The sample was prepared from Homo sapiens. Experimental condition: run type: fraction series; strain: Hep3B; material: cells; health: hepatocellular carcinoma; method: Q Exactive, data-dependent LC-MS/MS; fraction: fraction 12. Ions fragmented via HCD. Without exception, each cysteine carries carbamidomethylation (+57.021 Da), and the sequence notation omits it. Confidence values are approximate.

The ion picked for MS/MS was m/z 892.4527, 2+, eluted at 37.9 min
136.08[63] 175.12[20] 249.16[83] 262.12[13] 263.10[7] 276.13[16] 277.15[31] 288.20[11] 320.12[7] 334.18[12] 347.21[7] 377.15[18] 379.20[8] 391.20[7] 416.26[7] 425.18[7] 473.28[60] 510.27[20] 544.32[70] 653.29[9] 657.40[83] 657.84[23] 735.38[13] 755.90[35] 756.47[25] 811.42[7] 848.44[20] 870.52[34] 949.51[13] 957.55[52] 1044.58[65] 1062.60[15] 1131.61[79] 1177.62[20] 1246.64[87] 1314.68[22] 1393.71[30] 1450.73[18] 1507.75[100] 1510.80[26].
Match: YLGGFDSSSNVLAGQLR
Est. probability: 99%
Other contenders: n/a
PTMs: none; Molecular formula: C78H122N22O26; Calculated monoisotopic mass: 1782.8901 Da; Mass error: +0.4 ppm; Matched intensity: 80%; Bond coverage: 15 of 16; From protein: Nicotinate phosphoribosyltransferase (NAPRT, Q6XQN6); Residues: 187-203; Precursor neutral mass: 1782.891 Da
Peak assignments: Imm-Y 136.08, y1 175.12, a2 249.16, int(GGF) 262.12, int(FD) 263.10, b2 277.15, y2 288.20, int(GFD) 320.12, b3 334.18, int(GGFD) 377.15, b4 391.20, y3 416.26, y4 473.28, y5 544.32, b6 653.29, y6 657.40, y7 756.47, y8 870.52, y9 957.55, y10 1044.58, y11 1131.61, y12 1246.64, y13 1393.71, y14 1450.73, y15 1507.75